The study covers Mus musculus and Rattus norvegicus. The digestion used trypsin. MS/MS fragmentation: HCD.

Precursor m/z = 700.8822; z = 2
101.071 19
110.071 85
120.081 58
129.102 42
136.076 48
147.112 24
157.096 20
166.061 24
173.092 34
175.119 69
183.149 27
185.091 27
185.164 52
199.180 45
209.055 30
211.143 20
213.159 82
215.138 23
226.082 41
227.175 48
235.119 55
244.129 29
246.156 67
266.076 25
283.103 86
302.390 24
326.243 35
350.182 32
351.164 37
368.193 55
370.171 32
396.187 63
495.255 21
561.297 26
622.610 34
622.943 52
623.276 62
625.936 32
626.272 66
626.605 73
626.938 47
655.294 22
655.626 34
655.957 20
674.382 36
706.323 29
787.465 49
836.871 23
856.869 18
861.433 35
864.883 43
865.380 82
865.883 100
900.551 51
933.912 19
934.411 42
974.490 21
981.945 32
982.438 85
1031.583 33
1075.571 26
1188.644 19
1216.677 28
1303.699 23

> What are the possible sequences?
PSGQMLLLLSDAR (99%)

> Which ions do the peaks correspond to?
101.071 is Q immonium | 157.096 is a2 | 175.119 is y1 | 185.091 is b2 | 246.156 is y2 | 370.171 is b4 | 561.297 is y5 | 674.382 is y6 | 787.465 is y7 | 900.551 is y8 | 1031.583 is y9 | 1216.677 is y11 | 1303.699 is y12

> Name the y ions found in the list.
y1, y2, y5, y6, y7, y8, y9, y11 and y12.

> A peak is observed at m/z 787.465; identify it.
m/z 787.465 represents y7, namely the last 7 residues (LLLSDAR), charge 1+.